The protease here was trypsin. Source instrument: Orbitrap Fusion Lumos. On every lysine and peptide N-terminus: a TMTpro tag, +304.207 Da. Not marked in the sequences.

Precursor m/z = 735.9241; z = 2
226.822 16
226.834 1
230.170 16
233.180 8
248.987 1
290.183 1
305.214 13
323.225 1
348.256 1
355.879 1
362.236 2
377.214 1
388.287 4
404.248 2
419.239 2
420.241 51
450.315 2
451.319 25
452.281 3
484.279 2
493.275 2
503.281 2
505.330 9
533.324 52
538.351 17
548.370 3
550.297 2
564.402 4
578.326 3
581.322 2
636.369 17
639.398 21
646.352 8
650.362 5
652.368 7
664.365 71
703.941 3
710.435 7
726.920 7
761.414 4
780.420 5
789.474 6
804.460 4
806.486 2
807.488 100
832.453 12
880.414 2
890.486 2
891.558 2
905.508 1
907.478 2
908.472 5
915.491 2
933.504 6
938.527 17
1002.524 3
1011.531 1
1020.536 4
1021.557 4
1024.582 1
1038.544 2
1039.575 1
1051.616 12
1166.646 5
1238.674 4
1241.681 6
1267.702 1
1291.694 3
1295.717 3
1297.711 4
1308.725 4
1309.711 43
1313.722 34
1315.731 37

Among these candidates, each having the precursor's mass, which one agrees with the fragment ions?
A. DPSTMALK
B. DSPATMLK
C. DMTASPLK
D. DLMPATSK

DLMPATSK, labeled D. Matches (b and y ions) = 5 for A, 5 for B, 5 for C and 15 for D.

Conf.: 99%
Labelled peaks: y5 at 807.49; b3 at 664.37; b2 at 533.32; b1 at 420.24; y1 at 451.32; y3 at 639.40; a3 at 636.37; y2 at 538.35; y6 at 938.53; whole tag at 305.21; y7 at 1051.62; b5 at 832.45; a2 at 505.33; b3-18 at 646.35; p-18^2+ at 726.92; y4 at 710.44; b6 at 933.50; y5-18 at 789.47; b7 at 1020.54; a5 at 804.46; b4 at 761.41; b7-18 at 1002.52; b6-18 at 915.49; y5^2+ at 404.25; a6 at 905.51
Likely interfering peptide: FEAQQIK, 2+, precursor 736.44. Ions: y2 at 564.40; b2 at 581.32; b4 at 780.42; y5 at 891.56; b5 at 908.47; b6 at 1021.56